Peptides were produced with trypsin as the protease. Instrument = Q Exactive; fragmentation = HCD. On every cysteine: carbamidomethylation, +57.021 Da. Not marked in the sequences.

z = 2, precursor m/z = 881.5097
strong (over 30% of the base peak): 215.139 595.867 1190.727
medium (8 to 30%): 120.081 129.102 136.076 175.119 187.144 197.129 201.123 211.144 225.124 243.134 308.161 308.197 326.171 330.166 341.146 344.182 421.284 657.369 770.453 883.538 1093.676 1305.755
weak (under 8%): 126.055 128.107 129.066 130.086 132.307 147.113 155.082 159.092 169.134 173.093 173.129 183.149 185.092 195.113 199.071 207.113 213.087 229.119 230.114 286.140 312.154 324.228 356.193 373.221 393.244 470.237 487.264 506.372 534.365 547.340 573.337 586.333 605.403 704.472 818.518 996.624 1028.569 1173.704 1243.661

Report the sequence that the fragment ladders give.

Taking the precursor at m/z 881.5097 with its charge of 2+, we get a neutral mass of 1761.005 Da.

y ions read from the C-terminal end; the starting point is water plus a proton (19.018):
y1 175.119: +156.101 = R
y3 373.221: +198.102 = a gap that may be P + T (this step gives no order)
y4 487.264: +114.043 = N
y5 586.333: +99.069 = V
y6 657.369: +71.036 = A
y7 770.453: +113.084 = L/I
y8 883.538: +113.085 = L/I
y9 996.624: +113.086 = L/I
y10 1093.676: +97.052 = P
y11 1190.727: +97.051 = P
y12 1305.755: +115.028 = D
Spacing between the final y ion and MH+: 456.26 = a stretch of undetermined residues

With a proton (1.007) as the starting point, the b ladder from the N-terminus reads:
b2 243.134: +242.127 = a gap that may be E + L/I, or K + N (this step gives no order)
b3 344.182: +101.048 = T

Joining the ladders at b 344.182 and y 1305.755: 113.08 = L/I

The steps fix {242.127}TLDPPLLLAVN{198.102}R, where a mass stands for residues that they leave open. L is written for L/I.

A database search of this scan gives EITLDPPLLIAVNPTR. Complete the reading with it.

The gap of 242.127 is EI, calculated 242.127.
The gap of 198.102 is PT, calculated 198.100.
Calculated mass 1761.004 Da; observed 1761.005 Da.

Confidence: confident
Explained peaks: [(175.119, "y1 +R"), (373.221, "y3 +PT"), (487.264, "y4 +N"), (586.333, "y5 +V"), (657.369, "y6 +A"), (770.453, "y7 +I"), (883.538, "y8 +L"), (996.624, "y9 +L"), (1093.676, "y10 +P"), (547.340, "y10^2"), (1190.727, "y11 +P"), (595.867, "y11^2"), (1305.755, "y12 +D"), (243.134, "b2 +EI"), (344.182, "b3 +T"), (356.193, "y3-NH3"), (470.237, "y4-NH3"), (1173.704, "y11-NH3"), (225.124, "b2-H2O"), (326.171, "b3-H2O"), (215.139, "a2"), (183.149, "internal PL-CO"), (185.092, "internal DP-CO"), (195.113, "internal PP"), (201.123, "internal LD-CO"), (211.144, "internal PL"), (213.087, "internal DP"), (229.119, "internal LD"), (308.197, "internal PPL"), (312.154, "internal TLD-H2O"), (324.228, "internal PLL"), (330.166, "internal TLD"), (421.284, "internal PPLL"), (534.365, "internal PPLLI"), (605.403, "internal PPLLIA")]